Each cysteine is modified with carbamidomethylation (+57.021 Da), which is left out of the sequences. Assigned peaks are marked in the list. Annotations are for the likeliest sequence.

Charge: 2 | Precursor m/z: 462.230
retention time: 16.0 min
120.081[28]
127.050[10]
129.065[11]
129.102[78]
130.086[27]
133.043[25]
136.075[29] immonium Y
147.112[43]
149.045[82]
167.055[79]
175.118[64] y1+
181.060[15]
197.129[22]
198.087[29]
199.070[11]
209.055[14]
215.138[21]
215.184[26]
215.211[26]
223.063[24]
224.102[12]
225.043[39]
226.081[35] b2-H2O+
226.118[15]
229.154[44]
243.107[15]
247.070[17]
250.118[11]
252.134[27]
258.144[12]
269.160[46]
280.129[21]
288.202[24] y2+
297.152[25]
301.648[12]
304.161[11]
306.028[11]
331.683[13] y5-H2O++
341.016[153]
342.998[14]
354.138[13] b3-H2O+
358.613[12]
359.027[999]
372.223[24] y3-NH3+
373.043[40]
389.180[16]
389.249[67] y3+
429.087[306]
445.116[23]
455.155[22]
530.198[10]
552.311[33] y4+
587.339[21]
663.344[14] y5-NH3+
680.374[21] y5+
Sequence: ENQYTLR (very likely, 90%)
Formula: C39H62N12O14
Calculated monoisotopic mass: 922.4508 Da
Matched intensity: 12%
Backbone bonds with an ion: 5 of 6
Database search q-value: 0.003
Precursor neutral mass: 922.445 Da
Residues whose order the peaks leave open: E1-N2

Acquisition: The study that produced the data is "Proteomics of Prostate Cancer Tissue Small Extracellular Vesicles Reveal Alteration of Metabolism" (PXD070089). Organism of origin: Mus musculus. sEVs isolated by ultracentrifugation with an iodixanol cushion; urea lysis, reduction and alkylation, acetone precipitation, trypsin digestion, C18 desalting; label-free LC-MS/MS on a Q Exactive HF. Conditions of this sample: material: prostate tissue small extracellular vesicles; extract: ultracentrifugation with iodixanol density cushion. Digestion enzyme: trypsin. The instrument in this experiment was Q Exactive HF; ions were fragmented by HCD.